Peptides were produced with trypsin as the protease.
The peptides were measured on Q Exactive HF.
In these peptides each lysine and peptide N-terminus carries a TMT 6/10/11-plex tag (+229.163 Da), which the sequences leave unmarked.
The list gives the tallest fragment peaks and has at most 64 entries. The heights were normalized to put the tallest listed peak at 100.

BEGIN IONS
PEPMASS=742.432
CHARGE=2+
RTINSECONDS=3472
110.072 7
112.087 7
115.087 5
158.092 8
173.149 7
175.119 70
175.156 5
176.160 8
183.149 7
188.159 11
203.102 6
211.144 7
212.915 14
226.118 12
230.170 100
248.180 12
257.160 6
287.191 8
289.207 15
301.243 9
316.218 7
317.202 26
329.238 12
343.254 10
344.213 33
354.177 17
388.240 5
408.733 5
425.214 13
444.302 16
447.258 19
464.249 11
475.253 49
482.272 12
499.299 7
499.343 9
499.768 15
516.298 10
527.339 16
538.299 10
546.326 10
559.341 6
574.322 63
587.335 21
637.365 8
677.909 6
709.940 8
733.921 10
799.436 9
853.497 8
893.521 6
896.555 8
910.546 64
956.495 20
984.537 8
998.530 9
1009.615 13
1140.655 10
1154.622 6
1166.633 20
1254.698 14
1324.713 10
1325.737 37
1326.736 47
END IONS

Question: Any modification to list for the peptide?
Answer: No, nothing to report.

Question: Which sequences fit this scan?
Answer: NMVPQQALVVR (confidence 99%)

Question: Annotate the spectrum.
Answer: R-NH3 immonium at 112.09; y_1-NH3 at 158.09; y_1 at 175.12; intact tag at 230.17; y_2-NH3 at 257.16; a_1 at 316.22; b_1 at 344.21; internal PQQ at 354.18; internal PQQA at 425.21; a_2 at 447.26; b_2 at 475.25; internal PQQAL at 538.30; a_3 at 546.33; b_3 at 574.32; internal PQQALV at 637.37; precursor-NH3^2+ at 733.92; b_5 at 799.44; y_8-NH3 at 893.52; y_8 at 910.55; b_7 at 998.53; y_9 at 1009.62; y_10 at 1140.66

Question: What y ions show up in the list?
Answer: y1, y8, y9 and y10.

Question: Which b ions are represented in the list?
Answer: b1, b2, b3, b5 and b7.

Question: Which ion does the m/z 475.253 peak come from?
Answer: m/z 475.253 is assigned as b_2, that is, the first 2 residues (NM), charge 1+.

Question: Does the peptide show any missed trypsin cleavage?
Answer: Missed cleavages: none.